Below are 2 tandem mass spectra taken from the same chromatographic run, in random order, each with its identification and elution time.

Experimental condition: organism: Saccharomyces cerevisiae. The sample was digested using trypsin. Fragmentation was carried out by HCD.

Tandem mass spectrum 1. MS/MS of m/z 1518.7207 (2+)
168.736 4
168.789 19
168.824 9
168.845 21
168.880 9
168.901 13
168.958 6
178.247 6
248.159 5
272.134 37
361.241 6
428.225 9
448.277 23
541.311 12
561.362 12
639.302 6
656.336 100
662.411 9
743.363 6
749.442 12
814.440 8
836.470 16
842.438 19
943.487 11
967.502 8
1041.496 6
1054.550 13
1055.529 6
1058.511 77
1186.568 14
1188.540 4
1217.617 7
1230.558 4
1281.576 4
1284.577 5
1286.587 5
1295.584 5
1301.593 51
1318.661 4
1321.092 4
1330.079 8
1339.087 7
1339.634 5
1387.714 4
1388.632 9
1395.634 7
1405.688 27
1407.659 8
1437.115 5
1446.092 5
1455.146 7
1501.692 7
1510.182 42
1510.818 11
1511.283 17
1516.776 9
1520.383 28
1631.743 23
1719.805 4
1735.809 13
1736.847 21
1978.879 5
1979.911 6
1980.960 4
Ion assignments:
y2	248.16
y3	361.24
y4	448.28
y5	561.36
y6	662.41
y7	749.44
y8	836.47
y9	967.50
y10	1054.55
y11	1217.62
y12	1318.66
y13	1405.69
y16	1735.81
b2	272.13
b4	428.23
b5	541.31
b6	656.34
b7	743.36
b8	842.44
b9	943.49
b10	1058.51
b11	1186.57
b12	1301.59
b13	1388.63
b15	1631.74
b6-NH3	639.30
b10-NH3	1041.50
b12-NH3	1284.58
b24-NH3++	1286.59
b25-NH3++	1330.08
a8	814.44
parent-NH3++	1510.18
ID: RDGVLDSVTDQDSKDSTYSMSSTLSLTK (99%)
tR = 83.1 min

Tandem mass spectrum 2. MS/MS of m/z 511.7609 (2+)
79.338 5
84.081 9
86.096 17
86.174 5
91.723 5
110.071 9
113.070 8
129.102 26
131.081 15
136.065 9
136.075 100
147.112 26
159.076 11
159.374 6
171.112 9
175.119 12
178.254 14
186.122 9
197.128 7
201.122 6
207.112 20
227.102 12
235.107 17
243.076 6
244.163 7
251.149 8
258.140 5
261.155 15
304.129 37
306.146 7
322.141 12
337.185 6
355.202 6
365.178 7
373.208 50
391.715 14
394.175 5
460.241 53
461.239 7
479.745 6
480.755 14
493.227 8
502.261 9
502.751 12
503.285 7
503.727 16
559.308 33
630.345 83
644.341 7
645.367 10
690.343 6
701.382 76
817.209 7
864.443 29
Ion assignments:
y1	147.11
y3	373.21
y4	460.24
y5	559.31
y6	630.35
y7	701.38
y8	864.44
b2	159.08
b3	322.14
y1-H2O	129.10
b3-H2O	304.13
a2	131.08
parent-H2O++	502.75
AV internal	171.11
YA-CO internal	207.11
PE internal	227.10
YA internal	235.11
YAA internal	306.15
immonium K-NH3	84.08
immonium Y	136.08
ID: GTYAAVSPEK (99%)
tR = 51.9 min